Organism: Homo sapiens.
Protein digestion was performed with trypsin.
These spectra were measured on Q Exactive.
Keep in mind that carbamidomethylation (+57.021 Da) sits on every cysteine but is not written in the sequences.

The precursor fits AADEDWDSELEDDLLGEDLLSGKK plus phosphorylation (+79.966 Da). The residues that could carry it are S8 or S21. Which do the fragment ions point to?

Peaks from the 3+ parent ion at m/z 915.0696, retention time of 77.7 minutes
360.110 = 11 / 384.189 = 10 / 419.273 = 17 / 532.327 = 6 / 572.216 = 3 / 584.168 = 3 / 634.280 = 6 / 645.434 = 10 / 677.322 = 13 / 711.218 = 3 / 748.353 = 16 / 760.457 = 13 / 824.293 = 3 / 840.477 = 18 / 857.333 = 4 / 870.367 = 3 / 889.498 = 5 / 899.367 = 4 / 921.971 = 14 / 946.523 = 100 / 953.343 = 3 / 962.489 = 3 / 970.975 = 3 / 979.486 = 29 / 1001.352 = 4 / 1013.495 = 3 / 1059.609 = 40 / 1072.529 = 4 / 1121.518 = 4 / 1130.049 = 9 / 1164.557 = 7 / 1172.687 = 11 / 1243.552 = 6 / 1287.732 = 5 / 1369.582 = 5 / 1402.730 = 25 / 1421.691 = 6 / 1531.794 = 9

Site: S8. Peptide: AADEDWDS(+79.97)ELEDDLLGEDLLSGKK. Agreement with y9 at 946.523, y10 at 1059.609 and y13 at 1402.730 is found for S8 but not for S21.

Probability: 99%
Fragment matches: 645.434 (y6), 760.457 (y7), 889.498 (y8), 921.971 (y17-H3PO4²⁺), 946.523 (y9), 970.975 (y17²⁺), 979.486 (y18-H3PO4²⁺), 1001.352 (b9-H3PO4), 1059.609 (y10), 1072.529 (y19-H3PO4²⁺), 1121.518 (y19²⁺), 1130.049 (y20-H3PO4²⁺), 1172.687 (y11), 1243.552 (y21²⁺), 1287.732 (y12), 1402.730 (y13), 1531.794 (y14)